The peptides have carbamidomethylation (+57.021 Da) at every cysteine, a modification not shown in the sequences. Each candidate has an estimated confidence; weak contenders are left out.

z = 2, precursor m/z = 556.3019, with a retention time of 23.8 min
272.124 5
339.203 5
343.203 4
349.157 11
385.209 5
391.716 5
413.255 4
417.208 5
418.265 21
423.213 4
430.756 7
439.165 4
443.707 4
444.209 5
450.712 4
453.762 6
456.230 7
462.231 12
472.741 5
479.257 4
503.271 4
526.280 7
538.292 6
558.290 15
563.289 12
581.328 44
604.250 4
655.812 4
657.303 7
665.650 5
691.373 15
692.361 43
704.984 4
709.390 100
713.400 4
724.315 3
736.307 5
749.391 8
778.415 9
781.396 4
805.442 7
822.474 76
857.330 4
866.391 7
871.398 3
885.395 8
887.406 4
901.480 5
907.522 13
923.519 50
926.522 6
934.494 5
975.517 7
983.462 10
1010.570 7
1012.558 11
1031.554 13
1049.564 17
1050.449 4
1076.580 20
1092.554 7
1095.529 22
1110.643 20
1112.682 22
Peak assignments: 418.265 y4; 581.328 y5 +Y; 709.390 y6 +Q; 822.474 y7 +I; 923.519 y8 +T; 691.373 y6-H2O; 692.361 y6-NH3; 805.442 y7-NH3; 272.124 b3-H2O; 385.209 b4-H2O
Best candidate: TSTIQYGLTK (secure)
PTMs: none | Elemental formula: C49H82N12O17 | Calculated monoisotopic mass: 1110.5921 Da | Precursor error: -2.6 ppm | Backbone bonds with an ion: 5 of 9 | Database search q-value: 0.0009

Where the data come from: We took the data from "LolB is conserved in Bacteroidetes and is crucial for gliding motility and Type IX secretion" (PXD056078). This sample is of Flavobacterium johnsoniae origin. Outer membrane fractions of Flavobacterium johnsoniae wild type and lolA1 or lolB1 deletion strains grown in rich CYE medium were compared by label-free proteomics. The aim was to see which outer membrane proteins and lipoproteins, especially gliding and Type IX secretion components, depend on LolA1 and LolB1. Proteins were digested with trypsin. The data come from timsTOF Pro.